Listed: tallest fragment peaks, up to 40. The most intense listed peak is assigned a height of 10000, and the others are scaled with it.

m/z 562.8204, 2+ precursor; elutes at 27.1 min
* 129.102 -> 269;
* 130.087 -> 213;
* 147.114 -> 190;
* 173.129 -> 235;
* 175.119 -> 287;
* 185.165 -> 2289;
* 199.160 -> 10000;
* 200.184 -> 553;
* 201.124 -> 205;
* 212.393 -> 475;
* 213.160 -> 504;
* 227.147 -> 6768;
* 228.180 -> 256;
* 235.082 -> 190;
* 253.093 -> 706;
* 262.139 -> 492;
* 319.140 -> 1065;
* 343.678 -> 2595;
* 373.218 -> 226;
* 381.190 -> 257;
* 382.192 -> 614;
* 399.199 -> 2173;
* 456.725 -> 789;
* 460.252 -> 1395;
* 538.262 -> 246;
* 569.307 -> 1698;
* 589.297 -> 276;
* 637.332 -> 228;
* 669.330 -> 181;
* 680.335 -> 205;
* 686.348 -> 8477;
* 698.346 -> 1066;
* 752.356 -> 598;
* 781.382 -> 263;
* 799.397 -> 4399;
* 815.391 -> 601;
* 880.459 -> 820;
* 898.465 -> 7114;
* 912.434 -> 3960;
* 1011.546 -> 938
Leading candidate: IIVTEGIHDK
Confidence: 99%
Share of listed intensity explained: 31%; From protein: Aldehyde dehydrogenase family protein (BruAb1_0205, Q57FH0); Protein positions: 286-295; Observed mass: 1123.626 Da
Ion assignments: y1-18 129.102, y1-17 130.087, y1 147.114, y2 262.139, y3-18 381.190, y3 399.199, y5 569.307, y6-18 680.335, y6 698.346, y7-18 781.382, y7 799.397, y8-18 880.459, y8 898.465, y9 1011.546
Looks chimeric with: LVPEPESPTR, 2+, precursor 562.80. Ions: y1 175.119, b2 213.160, y3 373.218, y4 460.252, y5 589.297, y6 686.348, y7 815.391

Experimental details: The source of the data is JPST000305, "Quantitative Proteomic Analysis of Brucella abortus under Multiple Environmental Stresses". Species of origin: Brucella abortus. The sample: strain: 104-M; material: cells. Proteins were digested with trypsin. Measured on Q Exactive.